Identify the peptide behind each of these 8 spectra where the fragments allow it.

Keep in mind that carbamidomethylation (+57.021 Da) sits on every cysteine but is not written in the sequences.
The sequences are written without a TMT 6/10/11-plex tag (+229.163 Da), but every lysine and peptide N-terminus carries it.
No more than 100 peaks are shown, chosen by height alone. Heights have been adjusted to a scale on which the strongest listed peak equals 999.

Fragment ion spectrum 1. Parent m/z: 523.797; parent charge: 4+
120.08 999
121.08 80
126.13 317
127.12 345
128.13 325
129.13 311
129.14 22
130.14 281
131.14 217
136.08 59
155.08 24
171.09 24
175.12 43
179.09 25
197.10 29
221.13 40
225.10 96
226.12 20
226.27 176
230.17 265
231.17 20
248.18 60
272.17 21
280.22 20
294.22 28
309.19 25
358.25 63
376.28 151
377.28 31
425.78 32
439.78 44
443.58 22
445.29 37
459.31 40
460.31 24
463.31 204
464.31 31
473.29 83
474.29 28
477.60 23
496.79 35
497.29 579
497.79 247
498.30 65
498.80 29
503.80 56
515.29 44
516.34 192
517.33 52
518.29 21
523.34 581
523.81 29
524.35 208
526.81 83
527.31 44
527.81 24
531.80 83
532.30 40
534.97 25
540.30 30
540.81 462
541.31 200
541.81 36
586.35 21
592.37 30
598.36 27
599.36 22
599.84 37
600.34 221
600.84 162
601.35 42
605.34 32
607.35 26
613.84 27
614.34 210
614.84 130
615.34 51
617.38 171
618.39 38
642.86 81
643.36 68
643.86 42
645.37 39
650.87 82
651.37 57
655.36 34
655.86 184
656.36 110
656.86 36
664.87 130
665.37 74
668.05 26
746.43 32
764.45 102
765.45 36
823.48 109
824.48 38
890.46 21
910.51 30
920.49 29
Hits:
1. KQYDSFTFTAS(-h2o)K 0.40
2. KQYDSFTFT(-h2o)ASK 0.35
Peak identities for the leading candidate:
m/z 120.08: immonium F
m/z 497.29: b4^2+
m/z 540.81: b5^2+
m/z 127.12: tag reporter
m/z 128.13: tag reporter
m/z 126.13: tag reporter
m/z 129.13: tag reporter
m/z 130.14: tag reporter
m/z 230.17: tag ion
m/z 497.79: b4^2+ 13C
m/z 131.14: tag reporter
m/z 614.34: b6^2+
m/z 541.31: b5^2+ 13C
m/z 516.34: y3
m/z 655.86: b7-H2O^2+
m/z 617.38: y4
m/z 376.28: y1
m/z 664.87: b7^2+
m/z 614.84: b6^2+ 13C
m/z 656.36: b7-H2O^2+ 13C
m/z 764.45: y5
m/z 531.80: b5-H2O^2+
m/z 121.08: immonium F 13C
m/z 665.37: b7^2+ 13C
m/z 498.30: b4^2+ 13C2
m/z 358.25: b2^2+
m/z 136.08: immonium Y
m/z 615.34: b6^2+ 13C2
m/z 439.78: b3^2+
m/z 532.30: b5-NH3^2+
m/z 618.39: y4 13C
m/z 445.29: y2
m/z 541.81: b5^2+ 13C2
m/z 656.86: b7-H2O^2+ 13C2
m/z 765.45: y5 13C
m/z 605.34: b6-H2O^2+
m/z 746.43: y5-H2O
m/z 377.28: y1 13C
m/z 498.80: b4^2+ 13C3
m/z 294.22: b1^2+
m/z 309.19: y4^2+
m/z 129.14: tag reporter
m/z 231.17: tag ion 13C

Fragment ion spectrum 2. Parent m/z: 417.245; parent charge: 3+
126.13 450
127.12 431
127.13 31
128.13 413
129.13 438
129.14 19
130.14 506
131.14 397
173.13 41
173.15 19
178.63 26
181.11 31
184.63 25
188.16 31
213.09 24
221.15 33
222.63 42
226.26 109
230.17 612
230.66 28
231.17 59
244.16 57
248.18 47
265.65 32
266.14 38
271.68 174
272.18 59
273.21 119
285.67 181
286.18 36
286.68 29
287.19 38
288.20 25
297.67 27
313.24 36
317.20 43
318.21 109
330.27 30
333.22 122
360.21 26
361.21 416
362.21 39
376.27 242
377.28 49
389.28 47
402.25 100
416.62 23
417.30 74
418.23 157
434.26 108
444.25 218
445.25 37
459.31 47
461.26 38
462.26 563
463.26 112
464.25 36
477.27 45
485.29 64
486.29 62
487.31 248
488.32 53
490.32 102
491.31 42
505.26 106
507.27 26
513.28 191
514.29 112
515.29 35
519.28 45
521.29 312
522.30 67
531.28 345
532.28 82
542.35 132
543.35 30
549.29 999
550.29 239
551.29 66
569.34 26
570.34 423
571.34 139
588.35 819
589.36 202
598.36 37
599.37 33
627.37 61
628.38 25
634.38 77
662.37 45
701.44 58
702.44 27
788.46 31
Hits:
1. MTSLET(-h2o)K 0.80
2. MTSLE(-h2o)TK 0.10
Peak identities for the leading candidate:
m/z 549.29: b3
m/z 588.35: y3
m/z 230.17: tag ion
m/z 462.26: b2
m/z 130.14: tag reporter
m/z 126.13: tag reporter
m/z 129.13: tag reporter
m/z 127.12: tag reporter
m/z 570.34: y3-H2O
m/z 361.21: b1
m/z 128.13: tag reporter
m/z 131.14: tag reporter
m/z 531.28: b3-H2O
m/z 521.29: a3
m/z 376.27: y1
m/z 550.29: b3 13C
m/z 444.25: b2-H2O
m/z 589.36: y3 13C
m/z 285.67: y3-H2O^2+
m/z 571.34: y3-H2O 13C
m/z 333.22: a1
m/z 463.26: b2 13C
m/z 434.26: a2
m/z 532.28: b3-H2O 13C
m/z 634.38: a4
m/z 522.30: a3 13C
m/z 231.17: tag ion 13C
m/z 701.44: y4
m/z 377.28: y1 13C
m/z 459.31: y2
m/z 662.37: b4
m/z 362.21: b1 13C
m/z 445.25: b2-H2O 13C
m/z 286.18: y3-H2O^2+ 13C
m/z 221.15: y2-H2O^2+
m/z 127.13: tag reporter
m/z 702.44: y4 13C
m/z 213.09: internal-ET(-h2o)
m/z 129.14: tag reporter

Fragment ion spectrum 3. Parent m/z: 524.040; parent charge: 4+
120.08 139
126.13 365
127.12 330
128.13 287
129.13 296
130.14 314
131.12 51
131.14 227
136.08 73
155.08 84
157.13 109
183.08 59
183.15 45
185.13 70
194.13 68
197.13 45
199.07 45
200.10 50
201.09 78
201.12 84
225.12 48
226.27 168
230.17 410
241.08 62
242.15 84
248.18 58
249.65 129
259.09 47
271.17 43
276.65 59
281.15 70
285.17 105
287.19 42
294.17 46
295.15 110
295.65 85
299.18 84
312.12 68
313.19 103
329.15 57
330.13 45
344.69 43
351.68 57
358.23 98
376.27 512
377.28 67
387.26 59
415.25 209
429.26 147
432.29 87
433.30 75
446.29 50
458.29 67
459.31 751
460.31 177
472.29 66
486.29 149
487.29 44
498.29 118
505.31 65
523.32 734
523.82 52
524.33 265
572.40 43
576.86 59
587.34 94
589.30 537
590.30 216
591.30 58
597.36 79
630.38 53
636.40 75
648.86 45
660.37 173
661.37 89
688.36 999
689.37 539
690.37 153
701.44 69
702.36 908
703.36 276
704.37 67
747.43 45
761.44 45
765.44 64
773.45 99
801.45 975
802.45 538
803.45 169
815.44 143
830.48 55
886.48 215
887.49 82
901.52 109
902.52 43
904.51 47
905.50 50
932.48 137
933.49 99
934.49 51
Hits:
1. GQATDIAIQAEEIM(ox)K picked at isotope +1 0.99
Peak identities:
m/z 702.36: b5
m/z 459.31: y2-CH4SO
m/z 376.27: y1
m/z 230.17: tag ion
m/z 126.13: tag reporter
m/z 127.12: tag reporter
m/z 130.14: tag reporter
m/z 129.13: tag reporter
m/z 128.13: tag reporter
m/z 703.36: b5 13C
m/z 131.14: tag reporter
m/z 886.48: b7
m/z 415.25: b2
m/z 460.31: y2-CH4SO 13C
m/z 486.29: b3
m/z 815.44: b6
m/z 901.52: y6-CH4SO
m/z 313.19: internal-AIQ
m/z 587.34: b4
m/z 636.40: y3
m/z 701.44: y4-CH4SO
m/z 704.37: b5 13C2
m/z 458.29: a3
m/z 377.28: y1 13C
m/z 765.44: y4
m/z 387.26: a2
m/z 329.15: internal-QAE
m/z 830.48: y5-CH4SO
m/z 747.43: y4-H2O
m/z 572.40: y3-CH4SO
m/z 902.52: y6-CH4SO 13C
m/z 287.19: b1

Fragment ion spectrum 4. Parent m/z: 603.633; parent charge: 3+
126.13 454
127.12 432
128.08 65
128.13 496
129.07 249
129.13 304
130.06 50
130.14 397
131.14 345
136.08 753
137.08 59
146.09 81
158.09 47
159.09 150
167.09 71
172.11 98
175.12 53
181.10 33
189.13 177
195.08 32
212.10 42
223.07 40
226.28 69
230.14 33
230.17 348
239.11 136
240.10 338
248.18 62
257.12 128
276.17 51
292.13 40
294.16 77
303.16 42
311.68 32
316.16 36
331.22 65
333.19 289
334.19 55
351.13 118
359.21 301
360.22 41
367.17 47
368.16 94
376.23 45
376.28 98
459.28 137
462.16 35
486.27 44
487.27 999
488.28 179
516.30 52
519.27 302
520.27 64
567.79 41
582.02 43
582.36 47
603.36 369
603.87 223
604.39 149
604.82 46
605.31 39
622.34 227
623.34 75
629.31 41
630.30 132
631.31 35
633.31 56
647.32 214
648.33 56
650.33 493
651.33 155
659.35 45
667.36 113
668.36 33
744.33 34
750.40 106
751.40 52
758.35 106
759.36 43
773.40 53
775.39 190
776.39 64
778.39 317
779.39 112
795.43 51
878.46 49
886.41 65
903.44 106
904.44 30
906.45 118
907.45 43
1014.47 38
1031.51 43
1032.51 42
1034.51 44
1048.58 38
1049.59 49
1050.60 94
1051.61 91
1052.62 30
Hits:
1. EQYQQQQQWGSR(me) 0.90
Peak identities:
m/z 487.27: b2
m/z 136.08: immonium Y
m/z 128.13: tag reporter
m/z 650.33: b3
m/z 126.13: tag reporter
m/z 127.12: tag reporter
m/z 130.14: tag reporter
m/z 230.17: tag ion
m/z 131.14: tag reporter
m/z 778.39: b4
m/z 129.13: tag reporter
m/z 519.27: y4
m/z 359.21: b1
m/z 333.19: y3
m/z 622.34: a3
m/z 647.32: y5
m/z 775.39: y6
m/z 488.28: b2 13C
m/z 189.13: y1
m/z 651.33: b3 13C
m/z 159.09: immonium W
m/z 459.28: a2
m/z 630.30: y5-NH3
m/z 257.12: internal-QQ
m/z 906.45: b5
m/z 779.39: b4 13C
m/z 750.40: a4
m/z 758.35: y6-NH3
m/z 903.44: y7
m/z 172.11: y1-NH3
m/z 623.34: a3 13C
m/z 886.41: y7-NH3
m/z 331.22: a1
m/z 776.39: y6 13C
m/z 520.27: y4 13C
m/z 137.08: immonium Y 13C
m/z 648.33: y5 13C
m/z 633.31: b3-NH3
m/z 334.19: y3 13C
m/z 751.40: a4 13C
m/z 276.17: y2
m/z 878.46: a5
m/z 158.09: y3-H2O^2+
m/z 1034.51: b6
m/z 1031.51: y8
m/z 907.45: b5 13C
m/z 1032.51: y8 13C
m/z 360.22: b1 13C
m/z 629.31: y5-H2O
m/z 292.13: internal-QY
m/z 1014.47: y8-NH3
m/z 316.16: y3-NH3
m/z 631.31: y5-NH3 13C

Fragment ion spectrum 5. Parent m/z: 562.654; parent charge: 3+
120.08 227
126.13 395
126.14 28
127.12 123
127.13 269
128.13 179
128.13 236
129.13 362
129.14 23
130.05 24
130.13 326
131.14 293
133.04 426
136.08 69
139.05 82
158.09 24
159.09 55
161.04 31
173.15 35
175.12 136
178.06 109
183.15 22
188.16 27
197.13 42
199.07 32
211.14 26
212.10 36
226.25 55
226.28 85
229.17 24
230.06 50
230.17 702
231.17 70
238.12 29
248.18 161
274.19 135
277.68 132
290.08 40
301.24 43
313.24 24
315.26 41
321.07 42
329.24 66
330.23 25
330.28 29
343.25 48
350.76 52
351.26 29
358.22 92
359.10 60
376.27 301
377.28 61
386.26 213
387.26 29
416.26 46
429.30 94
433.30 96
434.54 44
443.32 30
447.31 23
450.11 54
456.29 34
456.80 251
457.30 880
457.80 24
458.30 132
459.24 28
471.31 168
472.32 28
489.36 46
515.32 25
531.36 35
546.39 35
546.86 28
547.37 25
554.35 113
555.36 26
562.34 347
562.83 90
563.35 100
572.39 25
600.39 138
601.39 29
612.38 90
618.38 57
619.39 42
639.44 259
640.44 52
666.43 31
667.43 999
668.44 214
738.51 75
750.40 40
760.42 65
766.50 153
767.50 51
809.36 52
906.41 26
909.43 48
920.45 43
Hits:
1. VGAPLVCCE(-h2o)IK 0.90
Peak identities:
m/z 667.43: b5
m/z 457.30: b3
m/z 230.17: tag ion
m/z 133.04: immonium C(cam)
m/z 126.13: tag reporter
m/z 129.13: tag reporter
m/z 130.13: tag reporter
m/z 376.27: y1
m/z 131.14: tag reporter
m/z 127.13: tag reporter
m/z 639.44: a5
m/z 128.13: tag reporter
m/z 668.44: b5 13C
m/z 386.26: b2
m/z 128.13: tag reporter
m/z 766.50: b6
m/z 600.39: y3
m/z 458.30: b3 13C
m/z 127.12: tag reporter
m/z 554.35: b4
m/z 429.30: a3
m/z 738.51: a6
m/z 231.17: tag ion 13C
m/z 329.24: b1
m/z 760.42: y4
m/z 377.28: y1 13C
m/z 640.44: a5 13C
m/z 767.50: b6 13C
m/z 489.36: y2
m/z 301.24: a1
m/z 920.45: y5
m/z 387.26: b2 13C
m/z 601.39: y3 13C
m/z 129.14: tag reporter

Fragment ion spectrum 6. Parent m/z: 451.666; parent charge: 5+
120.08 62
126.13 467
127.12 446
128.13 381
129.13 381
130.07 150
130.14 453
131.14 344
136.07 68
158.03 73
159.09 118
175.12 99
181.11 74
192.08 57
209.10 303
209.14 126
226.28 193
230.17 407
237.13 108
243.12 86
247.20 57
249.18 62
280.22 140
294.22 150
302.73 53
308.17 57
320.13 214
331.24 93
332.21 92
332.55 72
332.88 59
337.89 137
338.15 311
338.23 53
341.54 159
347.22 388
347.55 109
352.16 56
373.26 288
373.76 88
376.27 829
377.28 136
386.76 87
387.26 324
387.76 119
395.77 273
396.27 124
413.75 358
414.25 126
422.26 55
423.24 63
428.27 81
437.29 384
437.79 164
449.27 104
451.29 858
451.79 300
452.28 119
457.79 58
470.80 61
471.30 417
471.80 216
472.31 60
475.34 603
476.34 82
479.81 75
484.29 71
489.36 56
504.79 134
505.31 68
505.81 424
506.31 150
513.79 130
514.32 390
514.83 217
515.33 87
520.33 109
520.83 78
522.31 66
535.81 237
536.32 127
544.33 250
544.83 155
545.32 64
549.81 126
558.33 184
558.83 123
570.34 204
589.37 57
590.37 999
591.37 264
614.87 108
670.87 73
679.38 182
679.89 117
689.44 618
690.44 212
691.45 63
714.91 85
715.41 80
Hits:
1. KWQT(-h2o)MIEAHVDVK 0.85
Peak identities:
m/z 590.37: y3
m/z 376.27: y1
m/z 689.44: y4
m/z 475.34: y2
m/z 126.13: tag reporter
m/z 130.14: tag reporter
m/z 127.12: tag reporter
m/z 230.17: tag ion
m/z 129.13: tag reporter
m/z 128.13: tag reporter
m/z 413.75: y5^2+
m/z 131.14: tag reporter
m/z 387.26: b2^2+
m/z 338.15: internal-EAH
m/z 591.37: y3 13C
m/z 320.13: internal-EAH-H2O
m/z 690.44: y4 13C
m/z 570.34: y8^2+
m/z 558.33: b5^2+
m/z 679.38: b7^2+
m/z 294.22: b1^2+
m/z 377.28: y1 13C
m/z 504.79: y7-H2O^2+
m/z 513.79: y7^2+
m/z 414.25: y5^2+ 13C
m/z 549.81: b5-NH3^2+
m/z 558.83: b5^2+ 13C
m/z 387.76: b2^2+ 13C
m/z 159.09: immonium W
m/z 614.87: b6^2+
m/z 449.27: y6^2+
m/z 714.91: b8^2+
m/z 476.34: y2 13C
m/z 715.41: b8^2+ 13C
m/z 670.87: b7-NH3^2+
m/z 484.29: b4-NH3^2+
m/z 691.45: y4 13C2
m/z 308.17: internal-AHV
m/z 352.16: internal-HVD

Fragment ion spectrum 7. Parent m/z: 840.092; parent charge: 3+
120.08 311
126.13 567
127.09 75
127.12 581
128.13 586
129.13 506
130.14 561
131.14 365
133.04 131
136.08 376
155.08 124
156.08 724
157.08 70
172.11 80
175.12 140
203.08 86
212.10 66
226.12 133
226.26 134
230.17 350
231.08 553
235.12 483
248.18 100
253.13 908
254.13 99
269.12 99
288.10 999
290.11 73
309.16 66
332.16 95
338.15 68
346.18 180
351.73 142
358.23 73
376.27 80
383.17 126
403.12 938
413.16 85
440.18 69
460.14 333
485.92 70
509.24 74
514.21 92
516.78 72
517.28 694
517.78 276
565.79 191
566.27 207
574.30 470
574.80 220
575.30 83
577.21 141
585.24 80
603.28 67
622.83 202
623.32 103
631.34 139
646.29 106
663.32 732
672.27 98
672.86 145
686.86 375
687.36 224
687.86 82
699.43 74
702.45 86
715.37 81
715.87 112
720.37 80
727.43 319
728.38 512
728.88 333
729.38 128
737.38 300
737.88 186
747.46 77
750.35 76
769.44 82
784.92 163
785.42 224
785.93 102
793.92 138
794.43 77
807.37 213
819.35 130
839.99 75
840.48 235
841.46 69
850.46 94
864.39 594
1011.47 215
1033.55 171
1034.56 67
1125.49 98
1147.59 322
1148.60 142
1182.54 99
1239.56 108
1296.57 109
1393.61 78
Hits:
1. KDSEDNPQTLLFSATCPH 0.99
Peak identities:
m/z 253.13: y2
m/z 156.08: y1
m/z 517.28: b5^2+
m/z 128.13: tag reporter
m/z 127.12: tag reporter
m/z 126.13: tag reporter
m/z 130.14: tag reporter
m/z 728.38: b9-H2O^2+
m/z 129.13: tag reporter
m/z 235.12: y2-H2O
m/z 574.30: b6^2+
m/z 686.86: b8^2+
m/z 131.14: tag reporter
m/z 230.17: tag ion
m/z 728.88: b9-H2O^2+ 13C
m/z 1147.59: b6
m/z 120.08: immonium F
m/z 737.38: b9^2+
m/z 517.78: b5^2+ 13C
m/z 785.42: b10-NH3^2+
m/z 687.36: b8^2+ 13C
m/z 574.80: b6^2+ 13C
m/z 622.83: b7^2+
m/z 565.79: b6-NH3^2+
m/z 737.88: b9^2+ 13C
m/z 1033.55: b5
m/z 784.92: b10-H2O^2+
m/z 351.73: b2^2+
m/z 1148.60: b6 13C
m/z 793.92: b10^2+
m/z 133.04: immonium C(cam)
m/z 819.35: y7
m/z 729.38: b9-H2O^2+ 13C2
m/z 623.32: b7^2+ 13C
m/z 254.13: y2 13C
m/z 672.27: y6
m/z 850.46: b11^2+
m/z 514.21: y4
m/z 702.45: b2
m/z 413.16: y3
m/z 575.30: b6^2+ 13C2
m/z 687.86: b8^2+ 13C2
m/z 585.24: y5
m/z 157.08: y1 13C
m/z 1034.56: b5 13C

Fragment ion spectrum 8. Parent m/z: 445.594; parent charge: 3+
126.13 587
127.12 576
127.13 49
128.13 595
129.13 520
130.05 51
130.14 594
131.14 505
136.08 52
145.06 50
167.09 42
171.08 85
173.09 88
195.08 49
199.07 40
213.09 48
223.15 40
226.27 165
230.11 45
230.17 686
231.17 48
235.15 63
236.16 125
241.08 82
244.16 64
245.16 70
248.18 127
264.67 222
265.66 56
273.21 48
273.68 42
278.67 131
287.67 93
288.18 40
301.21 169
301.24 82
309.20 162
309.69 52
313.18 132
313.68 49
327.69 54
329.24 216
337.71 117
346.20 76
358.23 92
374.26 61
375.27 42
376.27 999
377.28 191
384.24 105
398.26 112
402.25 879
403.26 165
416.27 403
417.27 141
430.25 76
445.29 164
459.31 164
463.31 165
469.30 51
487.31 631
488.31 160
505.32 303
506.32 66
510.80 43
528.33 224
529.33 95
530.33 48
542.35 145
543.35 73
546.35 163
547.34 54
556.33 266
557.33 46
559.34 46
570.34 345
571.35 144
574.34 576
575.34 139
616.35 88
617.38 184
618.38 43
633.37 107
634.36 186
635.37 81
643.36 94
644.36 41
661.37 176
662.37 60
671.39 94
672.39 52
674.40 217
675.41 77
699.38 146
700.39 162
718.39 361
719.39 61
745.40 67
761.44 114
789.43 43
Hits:
1. VSASSGAT(-h2o)SK 0.85
Peak identities:
m/z 376.27: y1
m/z 230.17: tag ion
m/z 487.31: b3
m/z 128.13: tag reporter
m/z 130.14: tag reporter
m/z 126.13: tag reporter
m/z 127.12: tag reporter
m/z 574.34: b4
m/z 129.13: tag reporter
m/z 131.14: tag reporter
m/z 416.27: b2
m/z 718.39: b6
m/z 556.33: b4-H2O
m/z 528.33: y3-H2O
m/z 264.67: y3-H2O^2+
m/z 674.40: y5
m/z 329.24: b1
m/z 377.28: y1 13C
m/z 617.38: y4
m/z 661.37: b5
m/z 463.31: y2
m/z 459.31: a3
m/z 546.35: y3
m/z 309.20: y4^2+
m/z 700.39: b6-H2O
m/z 488.31: b3 13C
m/z 417.27: b2 13C
m/z 575.34: b4 13C
m/z 337.71: y5^2+
m/z 761.44: y6
m/z 398.26: b2-H2O
m/z 529.33: y3-NH3
m/z 643.36: b5-H2O
m/z 171.08: internal-T(-h2o)S
m/z 301.24: a1
m/z 719.39: b6 13C
m/z 662.37: b5 13C
m/z 309.69: y4^2+ 13C
m/z 469.30: b3-H2O
m/z 145.06: internal-SG
m/z 127.13: tag reporter
m/z 231.17: tag ion 13C
m/z 530.33: y3-NH3 13C
m/z 557.33: b4-H2O 13C
m/z 618.38: y4 13C
m/z 789.43: b7
m/z 273.68: y3^2+
m/z 644.36: b5-H2O 13C
m/z 223.15: y2-H2O^2+

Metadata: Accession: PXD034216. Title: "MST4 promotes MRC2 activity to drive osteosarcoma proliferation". Origin (species): Homo sapiens. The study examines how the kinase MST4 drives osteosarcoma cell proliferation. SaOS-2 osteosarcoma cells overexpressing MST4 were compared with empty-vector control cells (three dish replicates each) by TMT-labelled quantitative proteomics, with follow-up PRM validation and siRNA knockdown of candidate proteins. Experimental condition: strain: SaOS-2; material: osteosarcoma cells; tmt mix: MST4 overexpression and empty vector control, three replicates each. Cleavage enzyme: trypsin. Setup: Orbitrap Fusion, HCD.